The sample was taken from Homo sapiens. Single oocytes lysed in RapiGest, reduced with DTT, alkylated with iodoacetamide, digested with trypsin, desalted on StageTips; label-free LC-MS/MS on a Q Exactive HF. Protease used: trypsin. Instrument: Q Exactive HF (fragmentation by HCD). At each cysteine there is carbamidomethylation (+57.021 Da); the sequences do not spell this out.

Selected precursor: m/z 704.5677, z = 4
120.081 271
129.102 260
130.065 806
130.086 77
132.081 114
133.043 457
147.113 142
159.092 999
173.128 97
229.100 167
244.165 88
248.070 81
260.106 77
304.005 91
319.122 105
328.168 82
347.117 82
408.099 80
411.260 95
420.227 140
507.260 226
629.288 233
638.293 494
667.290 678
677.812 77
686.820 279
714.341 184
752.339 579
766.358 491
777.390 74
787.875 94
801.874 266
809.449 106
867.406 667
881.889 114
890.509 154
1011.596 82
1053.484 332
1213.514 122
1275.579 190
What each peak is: 147.113 (y1 +K); 420.227 (y3 +CL); 507.260 (y4 +S); 667.290 (y5 +C); 766.358 (y6 +V); 867.406 (y7 +T); 1053.484 (y8 +W); 1213.514 (y9 +C); 1275.579 (b11); 638.293 (b11 2+); 686.820 (b12 2+ +P); 752.339 (b13 2+ +M); 801.874 (b14 2+ +V); 881.889 (b15 2+ +C); 129.102 (y1-H2O); 130.086 (y1-NH3); 629.288 (b11-H2O 2+); 677.812 (b12-H2O 2+); 229.100 (int PM); 248.070 (int SC); 260.106 (int VC); 319.122 (int CW-CO); 328.168 (int PMV); 347.117 (int CW); 408.099 (int CSC); 120.081 (Imm-F); 133.043 (Imm-C(cam)); 159.092 (Imm-W)
Call: KNETLFHSCSAPMVCWTVCSCLK (99%)
Modified residues: only the fixed ones
Chemical formula: C119H187N33O36S5
Bonds covered: 11 of 22
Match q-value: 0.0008
Neutral mass: 2814.242 Da